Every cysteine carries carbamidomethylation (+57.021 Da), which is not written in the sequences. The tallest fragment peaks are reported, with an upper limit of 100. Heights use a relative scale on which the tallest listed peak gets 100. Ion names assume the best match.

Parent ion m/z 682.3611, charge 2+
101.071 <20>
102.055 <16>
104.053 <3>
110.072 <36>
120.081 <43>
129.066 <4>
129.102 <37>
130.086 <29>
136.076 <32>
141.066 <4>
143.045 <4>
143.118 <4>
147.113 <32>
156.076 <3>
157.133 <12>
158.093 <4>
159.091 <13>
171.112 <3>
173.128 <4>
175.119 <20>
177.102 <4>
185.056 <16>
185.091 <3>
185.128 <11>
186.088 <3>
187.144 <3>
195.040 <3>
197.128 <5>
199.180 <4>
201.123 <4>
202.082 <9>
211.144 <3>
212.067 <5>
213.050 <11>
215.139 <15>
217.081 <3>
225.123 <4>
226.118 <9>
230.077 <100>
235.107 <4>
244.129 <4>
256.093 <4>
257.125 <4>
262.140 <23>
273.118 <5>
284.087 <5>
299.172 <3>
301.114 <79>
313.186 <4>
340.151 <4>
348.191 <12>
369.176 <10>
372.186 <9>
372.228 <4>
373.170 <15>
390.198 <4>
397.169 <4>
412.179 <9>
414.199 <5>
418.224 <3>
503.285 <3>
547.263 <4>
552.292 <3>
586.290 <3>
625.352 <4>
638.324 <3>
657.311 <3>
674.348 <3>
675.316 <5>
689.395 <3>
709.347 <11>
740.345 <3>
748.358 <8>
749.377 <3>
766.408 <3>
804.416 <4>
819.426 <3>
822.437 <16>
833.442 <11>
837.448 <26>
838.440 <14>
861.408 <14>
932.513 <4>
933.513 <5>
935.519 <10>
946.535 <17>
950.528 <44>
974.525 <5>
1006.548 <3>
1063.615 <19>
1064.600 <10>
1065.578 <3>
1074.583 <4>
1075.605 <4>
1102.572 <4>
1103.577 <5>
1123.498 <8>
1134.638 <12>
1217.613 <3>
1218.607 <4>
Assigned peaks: -
Best candidate: no confident match
Neutral mass: 1362.708 Da

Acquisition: In terms of species, the sample is from Mus musculus. Sample details: strain: C57BL/6J; material: hippocampus; time: 7 days after status epilepticus induction. Proteins were cut into peptides with trypsin. The experiment used Q Exactive as its mass spectrometer.